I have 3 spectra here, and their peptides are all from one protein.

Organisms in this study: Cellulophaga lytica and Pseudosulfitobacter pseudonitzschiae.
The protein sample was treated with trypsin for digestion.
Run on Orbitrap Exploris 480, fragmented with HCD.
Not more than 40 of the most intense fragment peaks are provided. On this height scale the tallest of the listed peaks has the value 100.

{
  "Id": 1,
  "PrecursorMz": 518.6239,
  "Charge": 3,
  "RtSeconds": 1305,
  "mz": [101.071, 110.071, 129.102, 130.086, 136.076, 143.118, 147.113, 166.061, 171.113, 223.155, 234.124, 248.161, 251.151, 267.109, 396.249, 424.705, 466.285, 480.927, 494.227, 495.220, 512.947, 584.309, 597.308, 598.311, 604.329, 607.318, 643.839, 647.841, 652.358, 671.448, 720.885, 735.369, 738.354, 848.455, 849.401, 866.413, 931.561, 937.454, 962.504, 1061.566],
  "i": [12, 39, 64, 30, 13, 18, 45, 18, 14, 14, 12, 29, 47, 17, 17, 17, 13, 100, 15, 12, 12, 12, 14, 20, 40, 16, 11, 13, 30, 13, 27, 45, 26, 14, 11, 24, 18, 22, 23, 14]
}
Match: LHNKVNLMNELTK
ID confidence: 99%
Not ruled out: none close
Explained peaks: 147.113 is y1 | 248.161 is y2 | 604.329 is y5 | 735.369 is y6 | 848.455 is y7 | 962.504 is y8 | 1061.566 is y9 | 652.358 is y11^2 | 720.885 is y12^2 | 480.927 is y12^3 | 251.151 is b2 | 597.308 is b10^2 | 129.102 is y1-H2O | 130.086 is y1-NH3 | 643.839 is y11-NH3^2 | 223.155 is a2 | 512.947 is prec-NH3^3 | 110.071 is immonium H
Probably co-isolated: VAQMLSMEK [z=2] - 171.113 is b2 | 494.227 is y4 | 738.354 is y6 | 866.413 is y7 | 937.454 is y8

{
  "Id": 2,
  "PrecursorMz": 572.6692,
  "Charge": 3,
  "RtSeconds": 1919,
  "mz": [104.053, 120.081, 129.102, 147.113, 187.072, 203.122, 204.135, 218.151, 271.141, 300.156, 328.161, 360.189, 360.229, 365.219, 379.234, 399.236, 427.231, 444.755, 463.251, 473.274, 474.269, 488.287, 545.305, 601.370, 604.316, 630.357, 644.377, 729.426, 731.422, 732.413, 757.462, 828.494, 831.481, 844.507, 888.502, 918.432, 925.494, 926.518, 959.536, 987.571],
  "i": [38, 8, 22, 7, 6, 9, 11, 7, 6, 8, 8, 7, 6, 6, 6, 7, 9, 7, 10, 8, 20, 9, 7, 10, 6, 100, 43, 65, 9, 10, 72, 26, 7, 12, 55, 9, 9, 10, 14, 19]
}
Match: GVKPYVIMVVGVNGVGK
ID confidence: 99%
Not ruled out: none close
Explained peaks: 147.113 is y1 | 204.135 is y2 | 360.229 is y4 | 474.269 is y5 | 630.357 is y7 | 729.426 is y8 | 365.219 is y8^2 | 828.494 is y9 | 959.536 is y10 | 545.305 is b5 | 644.377 is b6 | 757.462 is b7 | 379.234 is b7^2 | 888.502 is b8 | 444.755 is b8^2 | 987.571 is b9 | 129.102 is a2 | 271.141 is int(GVN) | 328.161 is int(GVNG) | 360.189 is int(PYV) | 473.274 is int(PYVI) | 488.287 is int(VKPY) | 604.316 is int(PYVIM) | 104.053 is immonium M

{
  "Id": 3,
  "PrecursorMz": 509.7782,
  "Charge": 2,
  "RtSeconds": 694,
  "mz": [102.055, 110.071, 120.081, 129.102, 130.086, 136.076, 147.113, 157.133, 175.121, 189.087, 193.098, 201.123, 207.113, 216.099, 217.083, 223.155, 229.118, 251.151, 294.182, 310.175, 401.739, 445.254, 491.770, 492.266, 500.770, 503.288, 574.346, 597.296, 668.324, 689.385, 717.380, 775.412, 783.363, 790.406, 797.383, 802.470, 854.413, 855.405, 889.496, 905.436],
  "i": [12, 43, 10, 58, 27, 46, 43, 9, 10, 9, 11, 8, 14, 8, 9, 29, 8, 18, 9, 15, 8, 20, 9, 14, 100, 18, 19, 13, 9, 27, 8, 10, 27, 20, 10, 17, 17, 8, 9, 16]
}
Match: ESLDKGLEK
ID confidence: 99%
Not ruled out: none close
Explained peaks: 147.113 is y1 | 689.385 is y6 | 802.470 is y7 | 401.739 is y7^2 | 889.496 is y8 | 445.254 is y8^2 | 217.083 is b2 | 129.102 is y1-H2O | 130.086 is y1-NH3 | 855.405 is b8-NH3 | 102.055 is a1 | 189.087 is a2 | 500.770 is prec-H2O^2 | 201.123 is int(SL) | 229.118 is int(LD)

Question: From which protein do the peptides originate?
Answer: Signal recognition particle receptor FtsY (ftsY, F0R9J1, Cellulophaga lytica).

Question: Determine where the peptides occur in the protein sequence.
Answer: ESLDKGLEK (14-22), GVKPYVIMVVGVNGVGK (113-129), LHNKVNLMNELTK (210-222).

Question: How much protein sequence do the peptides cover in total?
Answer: Coverage by residue: 39 of 320 (12%).